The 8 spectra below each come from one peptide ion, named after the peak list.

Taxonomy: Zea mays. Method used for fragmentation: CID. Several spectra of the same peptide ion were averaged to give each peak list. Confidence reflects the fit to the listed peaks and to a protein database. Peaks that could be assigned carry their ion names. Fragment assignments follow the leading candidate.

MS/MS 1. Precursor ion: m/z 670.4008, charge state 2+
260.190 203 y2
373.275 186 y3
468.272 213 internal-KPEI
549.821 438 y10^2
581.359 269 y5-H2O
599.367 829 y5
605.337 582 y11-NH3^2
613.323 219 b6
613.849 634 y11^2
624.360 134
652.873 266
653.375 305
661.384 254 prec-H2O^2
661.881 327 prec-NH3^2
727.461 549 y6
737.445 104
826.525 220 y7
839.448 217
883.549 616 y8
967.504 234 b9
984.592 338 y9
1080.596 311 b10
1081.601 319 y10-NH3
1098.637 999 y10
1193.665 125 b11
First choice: IQNTGVKPEILK
Conf.: high

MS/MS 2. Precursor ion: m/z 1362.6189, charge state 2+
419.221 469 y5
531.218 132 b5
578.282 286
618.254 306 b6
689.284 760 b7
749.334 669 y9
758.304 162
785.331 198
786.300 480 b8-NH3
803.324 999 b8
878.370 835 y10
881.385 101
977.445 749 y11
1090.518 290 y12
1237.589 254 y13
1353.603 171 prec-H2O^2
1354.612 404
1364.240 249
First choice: LADC(cam)ASANPEESEIFIVEGDSAGGSAK
Conf.: fairly high

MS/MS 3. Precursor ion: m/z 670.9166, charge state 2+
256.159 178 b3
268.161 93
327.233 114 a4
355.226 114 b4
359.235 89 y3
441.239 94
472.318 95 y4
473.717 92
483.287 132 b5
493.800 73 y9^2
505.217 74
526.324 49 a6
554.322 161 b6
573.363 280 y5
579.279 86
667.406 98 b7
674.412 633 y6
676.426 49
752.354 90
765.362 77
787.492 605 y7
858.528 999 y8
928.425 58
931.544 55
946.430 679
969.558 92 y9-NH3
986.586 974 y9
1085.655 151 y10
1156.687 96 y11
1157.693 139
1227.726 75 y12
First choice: IAAVQALTTIAIR
Conf.: high

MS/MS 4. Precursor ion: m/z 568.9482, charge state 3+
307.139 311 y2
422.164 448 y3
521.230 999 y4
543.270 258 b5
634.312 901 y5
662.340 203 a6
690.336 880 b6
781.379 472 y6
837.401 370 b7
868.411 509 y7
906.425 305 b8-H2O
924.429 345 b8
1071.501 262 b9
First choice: KIGDEFFSFIVDC(cam)K
Conf.: high

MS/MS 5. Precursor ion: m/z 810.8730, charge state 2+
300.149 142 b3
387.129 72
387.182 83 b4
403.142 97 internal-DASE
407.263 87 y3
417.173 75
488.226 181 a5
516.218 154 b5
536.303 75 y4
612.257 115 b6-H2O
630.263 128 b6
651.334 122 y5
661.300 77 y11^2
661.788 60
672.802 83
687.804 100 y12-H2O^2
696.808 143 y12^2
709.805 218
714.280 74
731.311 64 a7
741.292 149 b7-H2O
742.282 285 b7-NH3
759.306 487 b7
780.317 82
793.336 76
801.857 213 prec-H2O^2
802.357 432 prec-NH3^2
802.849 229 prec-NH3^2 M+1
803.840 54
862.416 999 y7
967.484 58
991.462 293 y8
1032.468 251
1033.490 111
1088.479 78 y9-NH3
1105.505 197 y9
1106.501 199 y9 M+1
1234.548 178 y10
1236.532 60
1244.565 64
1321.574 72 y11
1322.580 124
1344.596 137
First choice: LDASENEPNDEFLK
Conf.: high

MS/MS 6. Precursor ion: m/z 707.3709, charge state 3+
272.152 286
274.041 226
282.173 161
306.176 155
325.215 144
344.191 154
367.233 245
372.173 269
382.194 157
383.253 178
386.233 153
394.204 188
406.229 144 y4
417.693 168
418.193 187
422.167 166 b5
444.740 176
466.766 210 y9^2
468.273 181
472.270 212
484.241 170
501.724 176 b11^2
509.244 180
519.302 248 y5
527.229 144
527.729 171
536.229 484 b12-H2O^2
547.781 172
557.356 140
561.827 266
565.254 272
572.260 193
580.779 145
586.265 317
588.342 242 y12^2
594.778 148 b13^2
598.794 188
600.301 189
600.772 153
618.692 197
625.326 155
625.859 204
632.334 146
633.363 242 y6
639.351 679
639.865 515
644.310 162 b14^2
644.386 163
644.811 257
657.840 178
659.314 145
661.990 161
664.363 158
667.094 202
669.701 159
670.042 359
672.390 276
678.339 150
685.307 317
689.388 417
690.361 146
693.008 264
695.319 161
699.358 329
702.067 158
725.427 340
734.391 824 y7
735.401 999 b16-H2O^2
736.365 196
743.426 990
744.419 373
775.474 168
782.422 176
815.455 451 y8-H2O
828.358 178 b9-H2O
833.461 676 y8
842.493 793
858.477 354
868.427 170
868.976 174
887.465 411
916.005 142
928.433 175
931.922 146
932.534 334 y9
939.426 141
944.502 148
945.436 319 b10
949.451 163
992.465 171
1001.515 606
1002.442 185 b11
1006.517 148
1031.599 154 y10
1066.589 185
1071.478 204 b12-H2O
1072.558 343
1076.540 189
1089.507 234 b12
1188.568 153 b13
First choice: GYSGGHVSTVGSVVVTNLTTGK
Conf.: fairly high

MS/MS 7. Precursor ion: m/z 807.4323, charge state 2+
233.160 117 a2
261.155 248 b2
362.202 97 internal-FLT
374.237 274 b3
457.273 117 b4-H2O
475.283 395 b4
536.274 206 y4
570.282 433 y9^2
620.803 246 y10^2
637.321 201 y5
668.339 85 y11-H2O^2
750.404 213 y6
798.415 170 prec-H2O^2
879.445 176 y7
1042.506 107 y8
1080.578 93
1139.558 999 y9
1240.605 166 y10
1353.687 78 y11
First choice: LFLTPYELTPTYR
Conf.: high

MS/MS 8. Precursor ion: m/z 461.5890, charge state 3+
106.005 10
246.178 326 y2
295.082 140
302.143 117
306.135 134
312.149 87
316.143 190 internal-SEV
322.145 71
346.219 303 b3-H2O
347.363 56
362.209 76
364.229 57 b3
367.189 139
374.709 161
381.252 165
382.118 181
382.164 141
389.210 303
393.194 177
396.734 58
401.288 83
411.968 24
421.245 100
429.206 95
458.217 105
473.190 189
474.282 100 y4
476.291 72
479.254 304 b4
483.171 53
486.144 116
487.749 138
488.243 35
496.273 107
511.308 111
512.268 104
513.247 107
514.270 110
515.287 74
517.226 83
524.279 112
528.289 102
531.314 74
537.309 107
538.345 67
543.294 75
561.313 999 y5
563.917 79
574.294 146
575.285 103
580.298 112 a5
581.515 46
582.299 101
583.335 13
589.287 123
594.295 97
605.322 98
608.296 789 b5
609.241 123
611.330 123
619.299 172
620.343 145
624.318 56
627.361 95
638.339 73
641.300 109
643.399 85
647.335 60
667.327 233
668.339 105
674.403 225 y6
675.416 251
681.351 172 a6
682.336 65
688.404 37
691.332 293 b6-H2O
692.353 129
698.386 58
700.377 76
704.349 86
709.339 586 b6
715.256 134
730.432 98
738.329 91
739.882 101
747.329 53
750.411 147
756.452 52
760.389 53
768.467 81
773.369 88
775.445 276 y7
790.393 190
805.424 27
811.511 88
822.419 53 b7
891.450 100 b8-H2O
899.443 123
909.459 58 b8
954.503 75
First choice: HLLDETISEVVK
Conf.: high